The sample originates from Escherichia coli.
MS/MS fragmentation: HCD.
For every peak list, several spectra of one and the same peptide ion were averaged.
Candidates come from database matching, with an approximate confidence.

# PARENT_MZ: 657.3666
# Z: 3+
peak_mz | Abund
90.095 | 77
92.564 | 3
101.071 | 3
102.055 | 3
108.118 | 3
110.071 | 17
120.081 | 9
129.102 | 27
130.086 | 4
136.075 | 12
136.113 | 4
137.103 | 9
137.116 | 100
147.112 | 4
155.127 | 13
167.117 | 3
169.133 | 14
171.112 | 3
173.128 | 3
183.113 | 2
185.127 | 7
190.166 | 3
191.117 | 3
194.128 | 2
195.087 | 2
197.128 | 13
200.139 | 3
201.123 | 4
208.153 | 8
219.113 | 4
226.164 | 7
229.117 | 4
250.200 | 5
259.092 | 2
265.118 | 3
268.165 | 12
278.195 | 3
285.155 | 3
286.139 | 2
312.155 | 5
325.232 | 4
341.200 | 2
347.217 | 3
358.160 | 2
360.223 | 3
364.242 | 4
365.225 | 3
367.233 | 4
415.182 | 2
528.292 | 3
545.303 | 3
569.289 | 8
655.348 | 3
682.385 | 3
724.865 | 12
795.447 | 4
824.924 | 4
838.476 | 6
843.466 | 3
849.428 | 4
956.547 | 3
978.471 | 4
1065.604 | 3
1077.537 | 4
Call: TGPVERKM(ox)VINALNANVK [90%]
PTMs: oxidation on M8 | Theoretical neutral mass: 1969.0779 Da | Source protein: Malate synthase A (aceB, P08997)
Assignments: 102.055 imm E, 129.102 y1-H2O, 130.086 y1-NH3, 147.112 y1, 360.223 y3, 545.303 y5, 843.466 y8, 956.547 y9